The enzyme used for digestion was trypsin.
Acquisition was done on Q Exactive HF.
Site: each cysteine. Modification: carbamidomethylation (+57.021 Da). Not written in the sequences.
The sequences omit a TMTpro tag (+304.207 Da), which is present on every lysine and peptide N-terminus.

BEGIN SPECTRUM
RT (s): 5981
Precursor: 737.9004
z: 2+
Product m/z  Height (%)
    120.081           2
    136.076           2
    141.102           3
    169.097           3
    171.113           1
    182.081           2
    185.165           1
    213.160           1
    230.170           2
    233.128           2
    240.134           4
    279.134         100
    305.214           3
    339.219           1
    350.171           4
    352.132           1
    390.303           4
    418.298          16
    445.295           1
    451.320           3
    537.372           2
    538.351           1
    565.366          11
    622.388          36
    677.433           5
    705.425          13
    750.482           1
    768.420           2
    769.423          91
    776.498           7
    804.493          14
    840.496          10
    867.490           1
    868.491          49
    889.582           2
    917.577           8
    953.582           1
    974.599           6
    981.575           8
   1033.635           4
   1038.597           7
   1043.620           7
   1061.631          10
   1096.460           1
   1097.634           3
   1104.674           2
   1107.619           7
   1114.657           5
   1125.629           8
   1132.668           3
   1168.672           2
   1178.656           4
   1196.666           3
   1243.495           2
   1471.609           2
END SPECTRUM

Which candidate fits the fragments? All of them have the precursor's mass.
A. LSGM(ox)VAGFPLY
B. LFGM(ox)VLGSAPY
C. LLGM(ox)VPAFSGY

B; LFGM(ox)VLGSAPY.

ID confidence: 99%
Peak labels:
ion	m/z
imm. F	120.081
imm. Y	136.076
int(AP-CO)	141.102
int(AP)	169.097
int(LG)	171.113
y1	182.081
int(VL-CO)	185.165
int(VL)	213.160
y2	279.134
tag ion	305.214
y3	350.171
int(FGM(ox))	352.132
a1	390.303
b1	418.298
a2	537.372
b2	565.366
b3	622.388
b4-CH4SO	705.425
b4	769.423
b5-CH4SO	804.493
a5	840.496
b5	868.491
b6-CH4SO	917.577
a6	953.582
b7-CH4SO	974.599
b6	981.575
b7	1038.597
b8-CH4SO	1061.631
a8	1097.634
b8-H2O	1107.619
b8	1125.629
b9-CH4SO	1132.668
a9	1168.672
b9-H2O	1178.656
b9	1196.666